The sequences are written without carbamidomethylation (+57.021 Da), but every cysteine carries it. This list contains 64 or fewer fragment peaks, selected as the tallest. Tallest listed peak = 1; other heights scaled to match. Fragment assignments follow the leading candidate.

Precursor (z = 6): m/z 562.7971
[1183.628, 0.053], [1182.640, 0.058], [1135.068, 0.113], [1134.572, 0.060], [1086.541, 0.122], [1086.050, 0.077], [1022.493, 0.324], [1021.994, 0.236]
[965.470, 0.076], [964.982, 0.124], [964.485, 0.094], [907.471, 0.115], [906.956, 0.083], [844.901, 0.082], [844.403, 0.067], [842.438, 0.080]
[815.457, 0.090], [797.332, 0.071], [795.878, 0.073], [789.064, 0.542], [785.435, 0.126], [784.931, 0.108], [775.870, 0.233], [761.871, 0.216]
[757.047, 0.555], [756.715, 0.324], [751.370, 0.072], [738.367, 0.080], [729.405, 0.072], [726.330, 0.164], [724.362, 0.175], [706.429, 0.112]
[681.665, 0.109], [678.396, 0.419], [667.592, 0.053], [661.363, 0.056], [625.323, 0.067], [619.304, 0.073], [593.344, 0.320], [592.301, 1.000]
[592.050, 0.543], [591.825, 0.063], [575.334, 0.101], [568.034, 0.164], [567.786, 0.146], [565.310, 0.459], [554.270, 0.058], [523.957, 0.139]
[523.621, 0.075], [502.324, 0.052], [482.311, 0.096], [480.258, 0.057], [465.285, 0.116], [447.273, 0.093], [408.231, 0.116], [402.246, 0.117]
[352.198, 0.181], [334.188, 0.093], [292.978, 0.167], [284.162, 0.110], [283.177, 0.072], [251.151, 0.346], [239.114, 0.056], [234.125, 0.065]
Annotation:
* 402.246 = y3
* 565.310 = y4
* 678.396 = y5
* 815.457 = y6
* 408.231 = y6^2
* 1182.640 = y10
* 591.825 = y10^2
* 784.931 = y13^2
* 523.621 = y13^3
* 842.438 = y14^2
* 906.956 = y15^2
* 964.485 = y16^2
* 1021.994 = y17^2
* 681.665 = y17^3
* 1086.050 = y18^2
* 724.362 = y18^3
* 1134.572 = y19^2
* 756.715 = y19^3
* 789.064 = y20^3
* 251.151 = b2
* 352.198 = b3
* 465.285 = b4
* 593.344 = b5
* 706.429 = b6
* 661.363 = y5-17
* 334.188 = b3-18
* 447.273 = b4-18
* 575.334 = b5-18
* 239.114 = internal HT
* 480.258 = internal HTLQ
* 523.957 = y13^3 iso1
* 757.047 = y19^3 iso1
* 785.435 = y13^2 iso1
* 964.982 = y16^2 iso1
* 1022.493 = y17^2 iso1
* 1135.068 = y19^2 iso1
What it could be: {"LHTLQLTSLPPKDDEDVMRPGNVHLYINR": "99%"}
PTMs: none | Elemental formula: C148H239N43O45S | Monoisotopic mass: 3370.7456 Da | Matched intensity: 60% | Bond coverage: 18 of 28 | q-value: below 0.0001 | Protein: Chromosome 1, complete genome (FG01085.1, I1RBY8) | Protein positions: 205-233 | Species: Gibberella zeae | Measured neutral mass: 3370.739 Da | Order not shown by the fragments: L1-H2, T7-L9, V17-R19, P20-V23, I27-R29

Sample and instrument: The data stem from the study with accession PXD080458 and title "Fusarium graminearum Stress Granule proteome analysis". Sample species: Fusarium graminearum. Experimental condition: extract: stress granule-enriched fraction. For digestion, trypsin was used. For these measurements the instrument was Q Exactive.